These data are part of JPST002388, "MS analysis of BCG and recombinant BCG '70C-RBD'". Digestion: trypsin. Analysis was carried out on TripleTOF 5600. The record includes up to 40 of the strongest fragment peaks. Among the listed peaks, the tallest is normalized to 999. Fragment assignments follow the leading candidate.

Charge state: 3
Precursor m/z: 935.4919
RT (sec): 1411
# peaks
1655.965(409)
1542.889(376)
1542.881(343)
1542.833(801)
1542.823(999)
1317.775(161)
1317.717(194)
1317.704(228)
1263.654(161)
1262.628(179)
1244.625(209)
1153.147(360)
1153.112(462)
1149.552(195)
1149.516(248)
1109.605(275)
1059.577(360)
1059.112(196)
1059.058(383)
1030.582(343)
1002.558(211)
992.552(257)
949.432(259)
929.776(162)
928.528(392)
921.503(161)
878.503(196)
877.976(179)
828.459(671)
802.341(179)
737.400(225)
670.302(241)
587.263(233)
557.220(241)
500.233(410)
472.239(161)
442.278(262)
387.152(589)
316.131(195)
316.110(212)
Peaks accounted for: y4 at 442.278, y7 +GTH at 737.400, y9 +AL at 921.503, y10 +A at 992.552, y13 +PVE at 1317.717, y15 +PQ at 1542.833, y16 +L at 1655.965, y16²⁺ at 828.459, y17²⁺ +V at 877.976, y18²⁺ +T at 928.528, y20²⁺ +GF at 1030.582, y21²⁺ +G at 1059.058, y22²⁺ +T at 1109.605, y23²⁺ +S at 1153.112, b3 +ADE at 316.110, b4 +A at 387.152, b5 +I at 500.233, b6 +S at 587.263, b9 +TGG at 802.341, b10 +F at 949.432, b12 +TV at 1149.552, b13 +L at 1262.628, b7-H2O at 670.302, b13-H2O at 1244.625, a5 at 472.239, y21²⁺ M+1 at 1059.577
Matches:
1. ADEAISTGGFTVLPQPVEAALGTHPAVR - 99%
Chemical formula: C124H198N34O40
Precursor mass error: +1.2 ppm
Matched intensity: 67%
Order not fixed by the main ion series: A1-E3, P14-Q15, P16-E18, A20-L21, G22-H24, P25-R28